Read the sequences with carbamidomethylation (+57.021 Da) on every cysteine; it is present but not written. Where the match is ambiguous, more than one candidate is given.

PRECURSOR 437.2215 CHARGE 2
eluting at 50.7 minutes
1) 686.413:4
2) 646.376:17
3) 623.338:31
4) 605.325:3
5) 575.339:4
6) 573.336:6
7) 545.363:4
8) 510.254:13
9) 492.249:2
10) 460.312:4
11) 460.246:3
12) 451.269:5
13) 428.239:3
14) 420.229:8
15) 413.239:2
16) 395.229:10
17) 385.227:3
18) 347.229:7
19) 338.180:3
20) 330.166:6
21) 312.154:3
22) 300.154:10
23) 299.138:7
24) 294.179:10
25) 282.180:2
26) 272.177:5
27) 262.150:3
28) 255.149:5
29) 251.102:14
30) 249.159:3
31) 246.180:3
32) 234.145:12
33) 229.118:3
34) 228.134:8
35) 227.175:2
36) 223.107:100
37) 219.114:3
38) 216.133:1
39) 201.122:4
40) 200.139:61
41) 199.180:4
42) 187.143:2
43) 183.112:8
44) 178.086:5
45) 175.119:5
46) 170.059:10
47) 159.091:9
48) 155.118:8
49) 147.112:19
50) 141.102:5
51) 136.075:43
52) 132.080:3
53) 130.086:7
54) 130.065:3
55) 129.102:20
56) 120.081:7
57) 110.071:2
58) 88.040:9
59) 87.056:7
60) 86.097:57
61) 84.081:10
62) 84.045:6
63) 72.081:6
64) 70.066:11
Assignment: SYLDTFK
ID confidence: confident
Modified residues: none
Molecular formula: C41H60N8O13
Calculated monoisotopic mass: 872.4280 Da
Precursor error: +0.5 ppm
Share of listed intensity explained: 56%
Bonds covered: 5 of 6
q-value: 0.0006
Source protein: Leukotriene A(4) hydrolase (A0A7M7G9D0)
Taxon: Nasonia vitripennis
Neutral mass: 872.428 Da
Order taken from the database: S1-Y2
Peak assignments: 84.081 K-NH3 immonium, 86.097 L/I immonium, 88.040 D immonium, 120.081 F immonium, 129.102 y1-H2O, 130.086 y1-NH3, 136.075 Y immonium, 147.112 y1, 201.122 int LD-CO, 223.107 a2, 229.118 int LD, 251.102 b2, 294.179 y2, 312.154 int LDT-H2O, 330.166 int LDT, 395.229 y3, 492.249 y4-H2O, 510.254 y4, 605.325 y5-H2O, 623.338 y5
Looks chimeric with: NIADIISK (2+), giving 228.134 b2, 234.145 y2, 347.229 y3, 460.312 y4, 575.339 y5, 646.376 y6

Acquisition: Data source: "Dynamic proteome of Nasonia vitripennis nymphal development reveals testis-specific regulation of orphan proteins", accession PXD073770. organism=Nasonia vitripennis. The protease used was trypsin. Mass spectrometer used: Q Exactive HF.